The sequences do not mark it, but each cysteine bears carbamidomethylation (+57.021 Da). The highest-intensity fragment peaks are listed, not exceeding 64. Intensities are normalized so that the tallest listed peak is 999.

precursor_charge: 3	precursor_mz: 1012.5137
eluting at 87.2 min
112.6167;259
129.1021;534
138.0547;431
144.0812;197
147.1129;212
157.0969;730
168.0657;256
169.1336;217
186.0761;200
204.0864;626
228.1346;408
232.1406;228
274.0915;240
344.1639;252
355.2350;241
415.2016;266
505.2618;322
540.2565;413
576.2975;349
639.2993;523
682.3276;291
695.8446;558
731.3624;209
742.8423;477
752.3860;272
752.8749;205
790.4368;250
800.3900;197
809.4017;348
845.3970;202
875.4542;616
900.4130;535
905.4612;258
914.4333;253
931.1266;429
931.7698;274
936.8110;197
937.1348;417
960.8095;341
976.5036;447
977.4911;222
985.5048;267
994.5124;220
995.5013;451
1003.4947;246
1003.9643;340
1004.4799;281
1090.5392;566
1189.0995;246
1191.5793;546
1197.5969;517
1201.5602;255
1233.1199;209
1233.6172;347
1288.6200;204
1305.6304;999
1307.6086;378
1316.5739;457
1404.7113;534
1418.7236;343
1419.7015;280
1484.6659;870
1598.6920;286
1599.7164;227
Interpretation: GVAPVM[Oxidation]APLTHDGAGNLLNTNADTIAGETAK
Reliability: probable, 90%
Share of listed intensity explained: 43%
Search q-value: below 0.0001
Protein: Acetylglutamate kinase (argB, A0A415NFL9)
Residues: 140-170
Assigned peaks:
m/z 147.11: y1
m/z 505.26: y5
m/z 576.30: y6
m/z 790.44: y8
m/z 905.46: y9
m/z 976.50: y10
m/z 1090.54: y11
m/z 1191.58: y12
m/z 1305.63: y13
m/z 1418.72: y14
m/z 1197.60: y24²⁺
m/z 1233.12: y25²⁺
m/z 1404.71: y28²⁺
m/z 157.10: b2
m/z 228.13: b3
m/z 695.84: b15²⁺
m/z 752.87: b16²⁺
m/z 809.40: b17²⁺
m/z 1288.62: y13-NH3
m/z 1189.10: y24-NH3²⁺
m/z 800.39: b17-H2O²⁺
m/z 129.10: a2
m/z 344.16: internal-PVM[Oxidation]
m/z 415.20: internal-APVM[Oxidation]
m/z 1233.62: y25²⁺ M+1

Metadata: The sample was digested using trypsin. Instrument used: Orbitrap Exploris 480. Fragmentation used: HCD.